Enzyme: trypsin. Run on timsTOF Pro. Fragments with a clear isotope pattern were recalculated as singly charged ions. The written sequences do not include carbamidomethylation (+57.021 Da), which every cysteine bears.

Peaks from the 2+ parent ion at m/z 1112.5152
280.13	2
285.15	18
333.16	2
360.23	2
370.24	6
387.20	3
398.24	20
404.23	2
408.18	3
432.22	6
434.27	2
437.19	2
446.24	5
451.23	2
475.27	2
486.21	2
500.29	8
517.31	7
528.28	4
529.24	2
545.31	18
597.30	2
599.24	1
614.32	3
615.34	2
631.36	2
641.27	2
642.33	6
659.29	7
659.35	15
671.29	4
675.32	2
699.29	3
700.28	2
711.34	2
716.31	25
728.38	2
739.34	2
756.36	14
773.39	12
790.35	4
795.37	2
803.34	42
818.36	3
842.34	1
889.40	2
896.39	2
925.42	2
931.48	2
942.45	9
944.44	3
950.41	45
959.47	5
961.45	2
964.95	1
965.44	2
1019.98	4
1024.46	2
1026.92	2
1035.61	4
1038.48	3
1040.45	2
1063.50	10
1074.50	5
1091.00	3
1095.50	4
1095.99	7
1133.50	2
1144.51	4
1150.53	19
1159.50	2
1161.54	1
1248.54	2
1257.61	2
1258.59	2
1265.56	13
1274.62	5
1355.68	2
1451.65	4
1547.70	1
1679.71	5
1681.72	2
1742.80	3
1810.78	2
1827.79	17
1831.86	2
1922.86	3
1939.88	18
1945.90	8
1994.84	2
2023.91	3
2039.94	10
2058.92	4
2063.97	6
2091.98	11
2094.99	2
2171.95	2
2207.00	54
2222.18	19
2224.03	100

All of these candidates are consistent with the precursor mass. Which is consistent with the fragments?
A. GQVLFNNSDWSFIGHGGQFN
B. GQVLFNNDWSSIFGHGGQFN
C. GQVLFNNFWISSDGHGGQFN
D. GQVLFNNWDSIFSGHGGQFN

D: GQVLFNNWDSIFSGHGGQFN. Matches among the b and y ions: 17 for A, 19 for B, 14 for C and 23 for D.

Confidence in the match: 99%
Fragment ions: 2224.03: p, 950.41: y9, 803.34: y8, 716.31: y7, 398.24: b4, 1150.53: y11, 545.31: b5, 285.15: b3, 1939.88: y17, 659.35: b6, 756.36: b7-NH3, 1265.56: y12, 773.39: b7, 2091.98: b19, 1063.50: y10, 942.45: b8-NH3, 659.29: y6, 517.31: a5, 370.24: a4, 2063.97: a19, 642.33: b6-NH3, 1074.50: b9, 959.47: b8, 1679.71: y15, 1274.62: b11, 528.28: b5-NH3, 1144.51: b10-NH3, 1019.98: y18++, 1451.65: y13, 699.29: y7-NH3, 1922.86: y17-NH3, 1742.80: b16-NH3, 408.18: y3, 1133.50: y11-NH3, 280.13: y2, 631.36: a6, 931.48: a8, 360.23: internal VLF, 1257.61: b11-NH3, 961.45: y17-H2O++, 333.16: internal GQF, 1248.54: y12-NH3, 1161.54: b10, 1547.70: y14-H2O